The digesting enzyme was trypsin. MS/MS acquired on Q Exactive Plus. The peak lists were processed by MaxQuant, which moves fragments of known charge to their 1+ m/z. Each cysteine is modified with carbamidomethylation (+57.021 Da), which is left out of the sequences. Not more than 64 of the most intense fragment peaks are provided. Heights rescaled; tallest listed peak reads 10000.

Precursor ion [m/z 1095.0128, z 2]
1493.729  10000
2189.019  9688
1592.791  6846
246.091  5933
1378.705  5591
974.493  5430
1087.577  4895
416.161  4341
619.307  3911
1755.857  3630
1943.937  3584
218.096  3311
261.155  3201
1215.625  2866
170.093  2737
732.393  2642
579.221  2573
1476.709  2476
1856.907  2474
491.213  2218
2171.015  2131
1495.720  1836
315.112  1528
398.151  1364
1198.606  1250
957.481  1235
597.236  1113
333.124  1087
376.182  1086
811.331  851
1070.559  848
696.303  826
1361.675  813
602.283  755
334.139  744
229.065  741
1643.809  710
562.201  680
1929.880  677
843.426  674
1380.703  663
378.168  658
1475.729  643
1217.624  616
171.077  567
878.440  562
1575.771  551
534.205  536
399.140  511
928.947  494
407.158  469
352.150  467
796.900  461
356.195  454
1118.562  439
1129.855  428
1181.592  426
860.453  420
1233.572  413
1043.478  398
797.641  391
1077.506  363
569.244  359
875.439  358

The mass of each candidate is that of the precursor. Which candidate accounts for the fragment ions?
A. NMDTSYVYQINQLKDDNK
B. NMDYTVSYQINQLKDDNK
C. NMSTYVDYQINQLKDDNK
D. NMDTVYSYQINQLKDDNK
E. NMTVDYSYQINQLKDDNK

(C)
For the b and y ions, the match counts are 13 for A, 13 for B, 23 for C, 13 for D and 13 for E.

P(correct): 99%
Annotated peaks: y2 (261.155) | y3 (376.182) | y4 (491.213) | y5 (619.307) | y6 (732.393) | y7 (860.453) | y8 (974.493) | y9 (1087.577) | y10 (1215.625) | y11 (1378.705) | y12 (1493.729) | y13 (1592.791) | y13^2+ (796.900) | y14 (1755.857) | y14^2+ (878.440) | y15 (1856.907) | y15^2+ (928.947) | y16 (1943.937) | b2 (246.091) | b3 (333.124) | b5 (597.236) | b6 (696.303) | b7 (811.331) | y5-NH3 (602.283) | y7-NH3 (843.426) | y9-NH3 (1070.559) | y10-NH3 (1198.606) | y11-NH3 (1361.675) | y12-H2O (1475.729) | y12-NH3 (1476.709) | y13-NH3 (1575.771) | b2-NH3 (229.065) | b3-H2O (315.112) | b4-H2O (416.161) | b5-H2O (579.221) | a2 (218.096) | a5 (569.244) | precursor (2189.019) | internal STY-H2O (334.139) | internal STY (352.150) | internal QIN (356.195) | internal YVD (378.168) | internal DYQ (407.158)